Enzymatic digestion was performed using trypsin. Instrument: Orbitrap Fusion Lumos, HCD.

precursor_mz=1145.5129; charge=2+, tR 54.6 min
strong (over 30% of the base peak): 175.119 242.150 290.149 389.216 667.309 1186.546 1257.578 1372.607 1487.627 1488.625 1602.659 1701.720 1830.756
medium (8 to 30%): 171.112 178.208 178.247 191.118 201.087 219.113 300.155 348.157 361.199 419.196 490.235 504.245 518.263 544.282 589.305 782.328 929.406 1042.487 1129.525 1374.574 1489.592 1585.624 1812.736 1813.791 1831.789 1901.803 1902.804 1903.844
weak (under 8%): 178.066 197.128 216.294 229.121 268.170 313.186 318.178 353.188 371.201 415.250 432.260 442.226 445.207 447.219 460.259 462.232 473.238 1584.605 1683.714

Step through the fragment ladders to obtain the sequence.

Precursor m/z 1145.5129 at 2+ works out to 2289.011 Da neutral mass.

y series (read from the C-terminus; start 19.018, water plus a proton):
y1 175.119: +156.101 = R
y2 290.149: +115.030 = D
y4 504.245: +214.096 = a gap (could be D + V, in either order)
y5 667.309: +163.064 = Y
y6 782.328: +115.019 = D
y7 929.406: +147.078 = F
y8 1042.487: +113.081 = L/I
y9 1129.525: +87.038 = S
y10 1186.546: +57.021 = G
y11 1257.578: +71.032 = A
y12 1372.607: +115.029 = D
y13 1487.627: +115.020 = D
y14 1602.659: +115.032 = D
y15 1701.720: +99.061 = V
y16 1830.756: +129.036 = E
MH+ exceeds the last y ion by 459.26, corresponding to an unresolved gap

With a proton (1.007) as the starting point, the b ladder from the N-terminus reads:
b2 171.112: +170.105 = a gap (could be A + V, or G + L/I, in either order)
b3 242.150: +71.038 = A
b4 389.216: +147.066 = F
b5 460.259: +71.043 = A
b6 589.305: +129.046 = E
b(n) 1901.803: +1312.498 = an unresolved gap
Final b -> MH+ less water: 370.20 = an unresolved gap

Across the two ladders, b 1901.803 to the complement of y 504.245: 115.02 = D
Across the two ladders, b 1901.803 to the complement of y 290.149: 99.07 = V

Partial sequence: [170.105 Da]AFAEVDDDAGSLFDYDVDR. L is written for L/I.

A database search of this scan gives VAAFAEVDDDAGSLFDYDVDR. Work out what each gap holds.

The gap of 170.105 is VA, calculated 170.106.
Its calculated mass is 2289.007 Da, and the precursor gives 2289.011.

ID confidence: high
Fragment annotation: {"171.112": "b(2)", "175.119": "y(1)", "191.118": "internal-AF-28", "201.087": "internal-AE", "219.113": "internal-AF", "229.121": "internal-EV", "242.150": "b(3)", "290.149": "y(2)", "300.155": "internal-AEV", "348.157": "internal-FAE", "371.201": "b(4)-18", "389.216": "b(4)", "419.196": "internal-AFAE", "432.260": "a(5)", "460.259": "b(5)", "504.245": "y(4)", "589.305": "b(6)", "667.309": "y(5)", "782.328": "y(6)", "929.406": "y(7)", "1042.487": "y(8)", "1129.525": "y(9)", "1186.546": "y(10)", "1257.578": "y(11)", "1372.607": "y(12)", "1487.627": "y(13)", "1488.625": "y(13) isotope", "1585.624": "y(14)-17", "1602.659": "y(14)", "1683.714": "y(15)-18", "1701.720": "y(15)", "1812.736": "y(16)-18", "1830.756": "y(16)", "1901.803": "b(18)", "1902.804": "b(18) isotope"}